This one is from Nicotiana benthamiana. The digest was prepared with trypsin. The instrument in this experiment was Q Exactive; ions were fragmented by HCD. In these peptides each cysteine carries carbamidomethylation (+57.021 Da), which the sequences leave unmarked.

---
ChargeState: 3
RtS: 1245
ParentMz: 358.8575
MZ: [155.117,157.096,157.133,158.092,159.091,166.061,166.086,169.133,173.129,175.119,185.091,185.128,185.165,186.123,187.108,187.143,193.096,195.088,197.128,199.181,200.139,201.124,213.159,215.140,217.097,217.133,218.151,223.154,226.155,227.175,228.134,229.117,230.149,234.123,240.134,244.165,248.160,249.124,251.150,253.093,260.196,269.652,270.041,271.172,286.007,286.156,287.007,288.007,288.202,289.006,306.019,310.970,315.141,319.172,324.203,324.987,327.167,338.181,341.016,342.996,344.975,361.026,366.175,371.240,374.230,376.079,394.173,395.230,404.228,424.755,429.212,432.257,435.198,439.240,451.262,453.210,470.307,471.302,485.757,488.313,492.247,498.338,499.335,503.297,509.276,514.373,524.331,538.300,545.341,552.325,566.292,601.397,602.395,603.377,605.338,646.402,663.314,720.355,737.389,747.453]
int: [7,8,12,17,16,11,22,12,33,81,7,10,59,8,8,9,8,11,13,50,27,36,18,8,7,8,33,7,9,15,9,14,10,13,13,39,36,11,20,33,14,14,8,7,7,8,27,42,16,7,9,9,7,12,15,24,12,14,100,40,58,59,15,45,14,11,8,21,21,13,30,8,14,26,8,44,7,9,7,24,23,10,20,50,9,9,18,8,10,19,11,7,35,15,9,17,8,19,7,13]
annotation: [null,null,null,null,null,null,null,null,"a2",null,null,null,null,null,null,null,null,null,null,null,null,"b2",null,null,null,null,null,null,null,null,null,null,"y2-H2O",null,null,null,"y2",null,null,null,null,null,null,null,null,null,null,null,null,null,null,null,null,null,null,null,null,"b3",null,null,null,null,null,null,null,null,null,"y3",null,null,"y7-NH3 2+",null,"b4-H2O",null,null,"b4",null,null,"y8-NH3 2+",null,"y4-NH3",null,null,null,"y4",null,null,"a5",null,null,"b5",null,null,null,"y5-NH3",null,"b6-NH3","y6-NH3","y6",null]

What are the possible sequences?
1) SLHDLNFTK (99%)

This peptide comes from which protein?
Carbamoyl phosphate synthase arginine-specific large chain, chloroplastic (LOC104211166, A0A1U7V9H6, Nicotiana sylvestris), residues 978 to 986 (not unique: other genes encoding it, 5).